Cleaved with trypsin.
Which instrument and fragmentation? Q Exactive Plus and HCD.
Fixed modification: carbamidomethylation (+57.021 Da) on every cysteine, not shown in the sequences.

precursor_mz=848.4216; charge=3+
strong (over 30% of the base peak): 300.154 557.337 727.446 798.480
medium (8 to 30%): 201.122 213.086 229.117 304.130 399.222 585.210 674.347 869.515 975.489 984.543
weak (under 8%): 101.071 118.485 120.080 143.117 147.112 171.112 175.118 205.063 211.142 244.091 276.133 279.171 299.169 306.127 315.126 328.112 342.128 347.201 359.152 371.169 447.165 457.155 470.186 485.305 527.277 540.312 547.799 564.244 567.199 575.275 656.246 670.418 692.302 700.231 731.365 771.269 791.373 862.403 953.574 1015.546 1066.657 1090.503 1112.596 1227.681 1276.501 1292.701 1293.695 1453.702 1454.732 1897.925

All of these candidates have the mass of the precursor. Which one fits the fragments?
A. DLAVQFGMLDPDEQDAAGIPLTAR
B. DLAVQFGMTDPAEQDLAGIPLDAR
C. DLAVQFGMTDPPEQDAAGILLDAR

Choice A (DLAVQFGMLDPDEQDAAGIPLTAR). Tally of matched b and y ions: 20 for A, 8 for B and 8 for C.

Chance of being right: 99%
Interpreted peaks: 101.07 is imm. Q, 120.08 is imm. F, 143.12 is internal-AV-CO, 171.11 is internal-AV, 175.12 is y(1)+, 201.12 is a(2)+, 211.14 is internal-IP, 213.09 is internal-DP, 229.12 is b(2)+, 244.09 is internal-QD, 276.13 is internal-QF, 279.17 is y(5)++, 299.17 is internal-AVQ, 300.15 is b(3)+, 315.13 is internal-QDA, 328.11 is internal-DPD, 342.13 is internal-PDE, 347.20 is y(3)+, 399.22 is b(4)+, 457.16 is internal-DPDE, 470.19 is internal-PDEQ, 527.28 is b(5)+, 540.31 is y(5)-NH3+, 547.80 is y(11)-H2O++, 557.34 is y(5)+, 585.21 is internal-PDEQD, 656.25 is internal-PDEQDA, 670.42 is y(6)+, 674.35 is b(6)+, 727.45 is y(7)+, 731.37 is b(7)+, 798.48 is y(8)+, 862.40 is b(8)+, 869.52 is y(9)+, 975.49 is b(9)+, 984.54 is y(10)+, 1090.50 is b(10)+, 1112.60 is y(11)+, 1453.70 is y(14)+